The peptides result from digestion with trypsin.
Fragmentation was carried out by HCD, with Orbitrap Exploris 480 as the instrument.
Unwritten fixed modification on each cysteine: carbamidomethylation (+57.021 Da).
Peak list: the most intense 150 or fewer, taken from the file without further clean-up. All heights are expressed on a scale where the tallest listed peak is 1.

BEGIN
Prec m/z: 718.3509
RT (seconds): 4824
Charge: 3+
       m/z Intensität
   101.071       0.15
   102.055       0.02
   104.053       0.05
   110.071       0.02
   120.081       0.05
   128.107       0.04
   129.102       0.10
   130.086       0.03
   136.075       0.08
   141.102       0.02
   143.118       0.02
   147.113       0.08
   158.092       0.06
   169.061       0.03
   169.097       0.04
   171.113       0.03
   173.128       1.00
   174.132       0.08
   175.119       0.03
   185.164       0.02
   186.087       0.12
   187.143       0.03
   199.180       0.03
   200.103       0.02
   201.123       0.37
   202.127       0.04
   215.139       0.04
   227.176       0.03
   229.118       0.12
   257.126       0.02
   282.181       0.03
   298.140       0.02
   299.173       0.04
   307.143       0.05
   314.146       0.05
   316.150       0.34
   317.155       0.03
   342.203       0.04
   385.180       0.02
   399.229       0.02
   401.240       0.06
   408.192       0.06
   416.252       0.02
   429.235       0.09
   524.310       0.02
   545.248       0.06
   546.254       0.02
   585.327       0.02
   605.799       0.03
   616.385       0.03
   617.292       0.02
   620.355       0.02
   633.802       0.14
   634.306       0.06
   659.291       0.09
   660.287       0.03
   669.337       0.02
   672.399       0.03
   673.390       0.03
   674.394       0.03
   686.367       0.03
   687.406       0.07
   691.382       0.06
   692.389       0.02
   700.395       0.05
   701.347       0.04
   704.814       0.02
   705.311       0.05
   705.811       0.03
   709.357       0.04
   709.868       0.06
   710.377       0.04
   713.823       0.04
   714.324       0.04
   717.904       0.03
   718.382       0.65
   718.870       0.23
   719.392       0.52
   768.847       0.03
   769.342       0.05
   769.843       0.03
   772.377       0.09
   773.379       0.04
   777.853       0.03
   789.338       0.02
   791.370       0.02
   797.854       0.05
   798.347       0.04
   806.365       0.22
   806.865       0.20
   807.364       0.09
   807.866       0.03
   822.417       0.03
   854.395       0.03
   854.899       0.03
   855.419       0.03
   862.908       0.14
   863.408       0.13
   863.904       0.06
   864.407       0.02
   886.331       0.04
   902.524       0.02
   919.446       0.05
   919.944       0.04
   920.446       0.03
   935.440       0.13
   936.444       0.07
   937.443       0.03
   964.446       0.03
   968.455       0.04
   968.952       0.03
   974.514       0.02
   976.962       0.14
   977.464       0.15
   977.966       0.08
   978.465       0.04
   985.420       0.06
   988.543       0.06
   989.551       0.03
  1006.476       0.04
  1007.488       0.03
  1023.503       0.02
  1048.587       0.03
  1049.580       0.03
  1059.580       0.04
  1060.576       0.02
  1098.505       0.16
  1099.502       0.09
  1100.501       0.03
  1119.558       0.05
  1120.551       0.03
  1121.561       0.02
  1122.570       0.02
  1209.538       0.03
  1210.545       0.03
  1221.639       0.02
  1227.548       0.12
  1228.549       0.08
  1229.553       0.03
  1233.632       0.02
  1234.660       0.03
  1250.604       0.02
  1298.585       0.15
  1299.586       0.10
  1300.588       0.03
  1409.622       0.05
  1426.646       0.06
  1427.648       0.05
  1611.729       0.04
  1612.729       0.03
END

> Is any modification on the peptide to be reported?
Nope.

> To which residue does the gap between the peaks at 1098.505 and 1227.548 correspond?
Difference 129.043, in line with glutamate (E) (residue mass 129.043).

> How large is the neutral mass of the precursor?
It is 2152.031 Da, since (m/z − 1.00728) × 3 gives that value.

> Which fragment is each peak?
ion	m/z
y1	147.113
y2	307.143
y3	408.192
y4	545.248
y5	659.291
y6	772.377
y7	935.440
y8	1098.505
y9	1227.548
y10	1298.585
y11	1426.646
y11 2+	713.823
y12 2+	777.853
y13	1611.729
y13 2+	806.365
y14 2+	862.908
y15 2+	919.446
y16 2+	976.962
b2	201.123
b3	316.150
b4	429.235
y1-H2O	129.102
y1-NH3	130.086
y9-H2O	1209.538
y11-NH3	1409.622
y11-H2O 2+	704.814
y11-NH3 2+	705.311
y12-H2O 2+	768.847
y12-NH3 2+	769.342
y13-NH3 2+	797.854
y14-NH3 2+	854.395
y16-NH3 2+	968.455
b3-H2O	298.140
b5-H2O	524.310
a2	173.128
a4	401.240
internal LG-CO	143.118
internal GQ-CO	158.092
internal LG	171.113
internal GQ	186.087
internal LL-CO	199.180
internal QA	200.103
internal LL	227.176
internal DL	229.118
internal QQ	257.126
internal LGQ	299.173
internal GQQ	314.146
internal DLL	342.203
internal GQQA	385.180
imm Q	101.071
imm E	102.055
imm H	110.071
imm Y	136.075
a2 isotope	174.132
b2 isotope	202.127
b3 isotope	317.155
y4 isotope	546.254
y11-NH3 2+ isotope	705.811
y11 2+ isotope	714.324
y12-NH3 2+ isotope	769.843
y6 isotope	773.379
y13 2+ isotope	806.865
y13 2+ 2nd isotope	807.364
y13 2+ 3rd isotope	807.866
y14-NH3 2+ isotope	854.899
y14 2+ isotope	863.408
y14 2+ 2nd isotope	863.904
y14 2+ 3rd isotope	864.407
y15 2+ isotope	919.944
y15 2+ 2nd isotope	920.446
y7 isotope	936.444
y7 2nd isotope	937.443
y16-NH3 2+ isotope	968.952
y16 2+ isotope	977.464
y16 2+ 2nd isotope	977.966
y16 2+ 3rd isotope	978.465
y8 isotope	1099.502
y8 2nd isotope	1100.501
y9-H2O isotope	1210.545
y9 isotope	1228.549
y9 2nd isotope	1229.553
y10 isotope	1299.586
y10 2nd isotope	1300.588
y11 isotope	1427.648
y13 isotope	1612.729

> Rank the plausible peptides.
TVDLLGQQAEYYLNHTCK
Posterior probability: 99%

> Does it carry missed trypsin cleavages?
No missed cleavages.

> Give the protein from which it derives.
fructose-bisphosphate aldolase (DWZ32_22460, A0AB37M3A0, Bacteroides intestinalis), residues 4 to 21 (not unique: other genes encoding it, 2).

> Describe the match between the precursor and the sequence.
With a calculated m/z of 718.3492, the error comes to +2.3 ppm.

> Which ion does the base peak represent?
What appears at m/z 173.128 is a2, namely the first 2 residues (TV), charge 1+, minus CO.